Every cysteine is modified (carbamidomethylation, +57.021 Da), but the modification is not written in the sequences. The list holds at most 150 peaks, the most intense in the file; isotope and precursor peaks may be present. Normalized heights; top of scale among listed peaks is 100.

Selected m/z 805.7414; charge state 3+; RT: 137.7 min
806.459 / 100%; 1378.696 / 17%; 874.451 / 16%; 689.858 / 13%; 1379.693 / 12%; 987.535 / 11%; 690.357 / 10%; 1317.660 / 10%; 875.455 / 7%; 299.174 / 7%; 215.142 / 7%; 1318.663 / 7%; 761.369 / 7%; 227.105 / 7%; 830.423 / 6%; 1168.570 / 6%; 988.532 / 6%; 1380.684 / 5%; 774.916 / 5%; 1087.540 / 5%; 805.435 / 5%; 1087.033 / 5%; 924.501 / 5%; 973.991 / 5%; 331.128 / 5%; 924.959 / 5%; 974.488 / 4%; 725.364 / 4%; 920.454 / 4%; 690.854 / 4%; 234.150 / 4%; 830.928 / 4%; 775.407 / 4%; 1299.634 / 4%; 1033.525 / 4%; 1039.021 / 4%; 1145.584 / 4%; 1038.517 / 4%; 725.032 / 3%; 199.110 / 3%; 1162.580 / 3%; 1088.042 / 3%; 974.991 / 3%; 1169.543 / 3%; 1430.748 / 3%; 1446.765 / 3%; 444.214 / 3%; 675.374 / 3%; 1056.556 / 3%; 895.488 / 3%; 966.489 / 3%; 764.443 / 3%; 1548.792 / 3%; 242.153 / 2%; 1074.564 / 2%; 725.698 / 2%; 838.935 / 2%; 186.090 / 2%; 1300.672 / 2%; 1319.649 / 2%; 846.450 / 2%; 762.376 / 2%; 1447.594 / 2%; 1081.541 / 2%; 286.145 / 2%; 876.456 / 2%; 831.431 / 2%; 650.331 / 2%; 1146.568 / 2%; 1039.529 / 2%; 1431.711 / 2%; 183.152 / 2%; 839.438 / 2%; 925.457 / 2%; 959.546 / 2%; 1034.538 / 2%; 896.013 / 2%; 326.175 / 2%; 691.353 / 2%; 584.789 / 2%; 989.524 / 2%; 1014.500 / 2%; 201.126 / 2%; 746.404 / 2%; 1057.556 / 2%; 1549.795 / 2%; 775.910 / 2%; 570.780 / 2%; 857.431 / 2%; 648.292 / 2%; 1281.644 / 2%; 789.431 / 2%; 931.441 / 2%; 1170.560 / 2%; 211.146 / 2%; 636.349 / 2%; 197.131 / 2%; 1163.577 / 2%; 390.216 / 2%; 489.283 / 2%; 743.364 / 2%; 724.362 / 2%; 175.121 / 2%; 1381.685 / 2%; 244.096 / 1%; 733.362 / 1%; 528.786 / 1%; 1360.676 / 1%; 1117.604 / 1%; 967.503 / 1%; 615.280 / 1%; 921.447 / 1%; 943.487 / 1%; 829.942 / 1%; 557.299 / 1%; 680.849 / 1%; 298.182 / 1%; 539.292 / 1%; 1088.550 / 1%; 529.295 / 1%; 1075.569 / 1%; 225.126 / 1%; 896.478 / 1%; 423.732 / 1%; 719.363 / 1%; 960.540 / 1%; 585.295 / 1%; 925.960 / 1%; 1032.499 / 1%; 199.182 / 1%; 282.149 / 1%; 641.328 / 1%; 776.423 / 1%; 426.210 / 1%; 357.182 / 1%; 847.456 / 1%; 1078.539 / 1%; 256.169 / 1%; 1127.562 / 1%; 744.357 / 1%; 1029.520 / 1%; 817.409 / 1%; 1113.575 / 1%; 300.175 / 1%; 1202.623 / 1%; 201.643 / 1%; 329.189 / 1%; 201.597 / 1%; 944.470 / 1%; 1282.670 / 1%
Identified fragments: 175.121 y1 +R, 390.216 y3 +SQ, 489.283 y4 +V, 675.374 y5 +W, 920.454 y7 +NM, 1033.525 y8 +I, 1162.580 y9 +E, 1299.634 y10 +H, 650.331 y10++, 973.991 y16++, 1038.517 y17++ +E, 1087.033 y18++ +P, 725.032 y18+++, 1281.644 y10-H2O, 641.328 y10-H2O++, 1029.520 y17-H2O++, 1078.539 y18-NH3++, 225.126 b2-H2O, 215.142 a2, 725.364 y18+++ 13C, 725.698 y18+++ 13C2, 974.488 y16++ 13C, 974.991 y16++ 13C2, 1039.021 y17++ 13C, 1039.529 y17++ 13C2, 1087.540 y18++ 13C, 1088.042 y18++ 13C2, 1088.550 y18++ 13C3, 1163.577 y9 13C
Best match: ELPEVTNSVFHEINMWVSQR
Match confidence: very likely
Explained intensity: 16%; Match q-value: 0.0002; Organism: Homo sapiens; Neutral mass: 2414.202 Da

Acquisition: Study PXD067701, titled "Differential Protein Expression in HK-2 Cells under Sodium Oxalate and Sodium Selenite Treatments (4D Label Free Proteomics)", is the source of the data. The biological material was derived from Homo sapiens. Sample conditions: strain: HK-2; material: cells. The sample was digested using trypsin. Acquired on Q Exactive with HCD.